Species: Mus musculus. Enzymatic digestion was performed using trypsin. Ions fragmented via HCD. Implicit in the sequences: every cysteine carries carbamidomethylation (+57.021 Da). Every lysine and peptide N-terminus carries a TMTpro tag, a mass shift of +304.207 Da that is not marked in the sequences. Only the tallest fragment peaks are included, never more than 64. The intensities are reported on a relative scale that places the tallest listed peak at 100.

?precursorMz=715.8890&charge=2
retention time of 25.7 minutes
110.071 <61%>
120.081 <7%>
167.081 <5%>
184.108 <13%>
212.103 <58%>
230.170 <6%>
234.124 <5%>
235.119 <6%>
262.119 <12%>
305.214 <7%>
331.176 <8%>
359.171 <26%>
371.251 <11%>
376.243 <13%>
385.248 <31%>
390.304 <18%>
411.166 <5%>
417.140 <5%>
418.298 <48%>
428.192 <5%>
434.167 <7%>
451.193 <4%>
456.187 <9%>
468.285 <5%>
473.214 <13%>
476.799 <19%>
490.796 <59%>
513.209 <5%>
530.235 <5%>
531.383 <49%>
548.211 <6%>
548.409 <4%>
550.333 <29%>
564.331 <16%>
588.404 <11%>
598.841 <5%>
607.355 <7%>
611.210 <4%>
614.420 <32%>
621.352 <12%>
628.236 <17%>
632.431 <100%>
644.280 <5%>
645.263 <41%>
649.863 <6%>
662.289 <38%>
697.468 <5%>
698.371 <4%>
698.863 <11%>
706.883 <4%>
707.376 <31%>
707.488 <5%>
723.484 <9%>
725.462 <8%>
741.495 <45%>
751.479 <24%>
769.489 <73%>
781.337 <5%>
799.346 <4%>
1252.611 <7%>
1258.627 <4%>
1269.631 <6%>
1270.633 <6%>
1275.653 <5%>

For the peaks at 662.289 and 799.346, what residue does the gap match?
Delta = 137.057; match: histidine (H) (residue mass 137.059).

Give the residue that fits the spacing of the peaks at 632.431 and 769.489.
The spacing comes out at 137.058. That corresponds to histidine (H), residue mass 137.059.

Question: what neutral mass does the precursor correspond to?
The expression (m/z − 1.00728) × 2 evaluates to 1429.763 Da.

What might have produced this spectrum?
IITHPNFNGN (very high, 99%)

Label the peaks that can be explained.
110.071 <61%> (immonium H)
120.081 <7%> (immonium F)
167.081 <5%> (?)
184.108 <13%> (internal PN-CO)
212.103 <58%> (internal PN)
230.170 <6%> (?)
234.124 <5%> (internal NF-CO)
235.119 <6%> (internal HP)
262.119 <12%> (internal NF)
305.214 <7%> (tag ion)
331.176 <8%> (?)
359.171 <26%> (internal PNF)
371.251 <11%> (?)
376.243 <13%> (?)
385.248 <31%> (?)
390.304 <18%> (a1)
411.166 <5%> (?)
417.140 <5%> (?)
418.298 <48%> (b1)
428.192 <5%> (?)
434.167 <7%> (y4-NH3)
451.193 <4%> (y4)
456.187 <9%> (?)
468.285 <5%> (?)
473.214 <13%> (internal PNFN)
476.799 <19%> (?)
490.796 <59%> (b6^2)
513.209 <5%> (?)
530.235 <5%> (internal PNFNG)
531.383 <49%> (b2)
548.211 <6%> (y5-NH3)
548.409 <4%> (?)
550.333 <29%> (?)
564.331 <16%> (b7^2)
588.404 <11%> (?)
598.841 <5%> (?)
607.355 <7%> (?)
611.210 <4%> (?)
614.420 <32%> (b3-H2O)
621.352 <12%> (b8^2)
628.236 <17%> (?)
632.431 <100%> (b3)
644.280 <5%> (?)
645.263 <41%> (y6-NH3)
649.863 <6%> (b9^2)
662.289 <38%> (y6)
697.468 <5%> (?)
698.371 <4%> (?)
698.863 <11%> (?)
706.883 <4%> (parent-H2O^2)
707.376 <31%> (parent-NH3^2)
707.488 <5%> (?)
723.484 <9%> (?)
725.462 <8%> (?)
741.495 <45%> (a4)
751.479 <24%> (b4-H2O)
769.489 <73%> (b4)
781.337 <5%> (?)
799.346 <4%> (y7)
1252.611 <7%> (?)
1258.627 <4%> (?)
1269.631 <6%> (?)
1270.633 <6%> (?)
1275.653 <5%> (?)

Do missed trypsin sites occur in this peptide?
None.

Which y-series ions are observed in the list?
y4, y6 and y7.

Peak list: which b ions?
b1, b2, b3, b4, b6, b7, b8 and b9.

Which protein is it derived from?
Trypsin (P00761, Sus scrofa), residues 78 to 87.